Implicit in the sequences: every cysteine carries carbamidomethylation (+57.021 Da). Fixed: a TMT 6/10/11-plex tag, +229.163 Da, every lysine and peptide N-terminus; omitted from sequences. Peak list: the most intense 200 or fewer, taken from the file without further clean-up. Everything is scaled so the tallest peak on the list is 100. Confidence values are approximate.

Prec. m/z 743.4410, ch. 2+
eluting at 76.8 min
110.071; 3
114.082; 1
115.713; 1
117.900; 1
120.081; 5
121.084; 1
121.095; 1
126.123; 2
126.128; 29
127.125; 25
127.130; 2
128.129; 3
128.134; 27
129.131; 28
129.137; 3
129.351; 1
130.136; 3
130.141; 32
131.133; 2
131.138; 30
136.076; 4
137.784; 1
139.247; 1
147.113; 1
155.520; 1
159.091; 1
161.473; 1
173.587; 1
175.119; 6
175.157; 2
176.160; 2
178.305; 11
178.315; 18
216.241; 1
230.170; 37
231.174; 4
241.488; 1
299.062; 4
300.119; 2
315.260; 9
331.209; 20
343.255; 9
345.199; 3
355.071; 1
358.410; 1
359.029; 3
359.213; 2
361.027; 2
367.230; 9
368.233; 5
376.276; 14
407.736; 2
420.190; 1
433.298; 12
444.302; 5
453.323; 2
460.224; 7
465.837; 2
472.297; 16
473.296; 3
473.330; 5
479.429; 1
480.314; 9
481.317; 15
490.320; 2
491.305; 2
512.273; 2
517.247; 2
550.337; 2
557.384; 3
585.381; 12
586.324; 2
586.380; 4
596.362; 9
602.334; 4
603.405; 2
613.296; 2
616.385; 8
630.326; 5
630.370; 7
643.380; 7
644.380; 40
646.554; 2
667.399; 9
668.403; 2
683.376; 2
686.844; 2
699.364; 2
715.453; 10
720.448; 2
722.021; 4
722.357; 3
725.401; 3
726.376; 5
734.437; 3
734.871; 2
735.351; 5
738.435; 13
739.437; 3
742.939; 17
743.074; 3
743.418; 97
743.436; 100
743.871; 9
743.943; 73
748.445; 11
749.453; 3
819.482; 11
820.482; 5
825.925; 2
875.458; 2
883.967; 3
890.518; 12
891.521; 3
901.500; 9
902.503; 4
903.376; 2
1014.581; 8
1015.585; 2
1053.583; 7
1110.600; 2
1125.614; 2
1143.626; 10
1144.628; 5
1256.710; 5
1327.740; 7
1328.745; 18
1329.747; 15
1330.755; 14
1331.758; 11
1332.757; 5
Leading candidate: IELYAAYGK (firm, 99%)
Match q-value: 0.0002
Stretches of unproven order: none
Interpreted peaks: 126.123 = reporter ion, 126.128 = reporter ion, 127.125 = reporter ion, 127.130 = reporter ion, 128.129 = reporter ion, 128.134 = reporter ion, 129.131 = reporter ion, 129.137 = reporter ion, 130.136 = reporter ion, 130.141 = reporter ion, 131.133 = reporter ion, 131.138 = reporter ion, 136.076 = imm. Y, 230.170 = whole tag, 231.174 = whole tag iso1, 315.260 = a1, 343.255 = b1, 376.276 = y1, 433.298 = y2, 444.302 = a2, 472.297 = b2, 473.296 = b2 iso1, 557.384 = a3, 585.381 = b3, 586.380 = b3 iso1, 596.362 = y3, 667.399 = y4, 668.403 = y4 iso1, 720.448 = a4, 734.437 = parent-H2O++, 738.435 = y5, 739.437 = y5 iso1, 743.436 = parent++, 743.943 = parent++ iso1, 748.445 = b4, 749.453 = b4 iso1, 819.482 = b5, 820.482 = b5 iso1, 890.518 = b6, 891.521 = b6 iso1, 901.500 = y6, 902.503 = y6 iso1, 1014.581 = y7, 1015.585 = y7 iso1, 1053.583 = b7, 1110.600 = b8, 1125.614 = y8-H2O, 1143.626 = y8, 1144.628 = y8 iso1

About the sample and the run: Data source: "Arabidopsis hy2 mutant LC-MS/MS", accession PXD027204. Origin (species): Arabidopsis thaliana. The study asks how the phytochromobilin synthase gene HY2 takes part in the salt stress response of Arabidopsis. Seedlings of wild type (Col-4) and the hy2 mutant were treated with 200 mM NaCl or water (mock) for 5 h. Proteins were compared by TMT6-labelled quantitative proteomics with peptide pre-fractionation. The sample: strain: Col-4; material: seedlings; genotype: wild type; medium: half-strength Murashige and Skoog, 1% sucrose, agar; fraction: 5. Digestion: trypsin. Instrument used: Orbitrap Fusion Lumos. Fragmentation used: HCD.